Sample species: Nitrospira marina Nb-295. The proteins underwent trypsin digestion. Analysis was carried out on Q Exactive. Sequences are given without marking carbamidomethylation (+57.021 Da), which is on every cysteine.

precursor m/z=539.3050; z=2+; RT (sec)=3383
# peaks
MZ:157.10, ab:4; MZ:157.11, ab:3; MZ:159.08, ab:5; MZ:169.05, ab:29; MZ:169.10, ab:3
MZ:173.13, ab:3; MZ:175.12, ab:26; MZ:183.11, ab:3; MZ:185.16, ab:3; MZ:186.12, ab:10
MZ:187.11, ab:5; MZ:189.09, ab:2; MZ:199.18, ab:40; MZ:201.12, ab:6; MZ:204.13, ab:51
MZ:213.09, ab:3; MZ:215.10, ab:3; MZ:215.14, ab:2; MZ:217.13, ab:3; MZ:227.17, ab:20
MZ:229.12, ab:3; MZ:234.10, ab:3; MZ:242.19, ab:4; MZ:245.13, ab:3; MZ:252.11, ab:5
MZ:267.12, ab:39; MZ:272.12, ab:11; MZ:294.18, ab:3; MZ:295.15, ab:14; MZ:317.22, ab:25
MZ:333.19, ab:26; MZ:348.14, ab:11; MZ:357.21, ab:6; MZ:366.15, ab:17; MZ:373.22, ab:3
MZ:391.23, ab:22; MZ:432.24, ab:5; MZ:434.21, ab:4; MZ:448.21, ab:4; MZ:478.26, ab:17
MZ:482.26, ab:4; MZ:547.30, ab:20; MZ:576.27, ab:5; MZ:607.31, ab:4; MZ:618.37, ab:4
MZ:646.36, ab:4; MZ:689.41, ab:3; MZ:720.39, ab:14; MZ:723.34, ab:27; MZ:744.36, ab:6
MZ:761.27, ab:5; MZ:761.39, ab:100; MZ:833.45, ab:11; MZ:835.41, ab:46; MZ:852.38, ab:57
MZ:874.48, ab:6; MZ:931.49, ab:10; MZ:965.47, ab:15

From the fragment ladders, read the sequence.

The neutral mass calculated from the precursor m/z 539.3050 and charge 2+ is 1076.595 Da.

y ladder (C-terminus first), start = water + proton (19.018):
y2 204.13: +185.11 = a gap, perhaps G + K
y3 317.22: +113.09 = L/I
y4 432.24: +115.02 = D
The gap from the last y ion to the whole peptide (MH+) is 645.36, which corresponds to an open gap

b ions, from the N-terminus, starting at a proton (1.007):
b(n) 434.21: +433.20 = an open gap
b(n) 547.30: +113.09 = L/I
b(n) 646.36: +99.06 = V
b(n) 761.39: +115.03 = D
b(n) 874.48: +113.09 = L/I
b(n) 931.49: +57.01 = G
Subtract the last b ion from the whole peptide (MH+, less water): 128.10 = K

These steps get as far as [gap 433.20]LVDLGK, leaving the gaps open. Mass does not tell L from I, so L stands for either.

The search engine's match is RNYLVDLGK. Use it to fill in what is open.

433.20: RNY, 433.207 by calculation
The peptide's calculated mass is 1076.598 Da.

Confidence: 98%
Assigned peaks:
  186.12 y2-H2O
  187.11 y2-NH3
  204.13 y2
  317.22 y3
  432.24 y4
  434.21 b3
  547.30 b4
  618.37 a5
  646.36 b5
  744.36 b6-NH3
  761.39 b6
  874.48 b7
  931.49 b8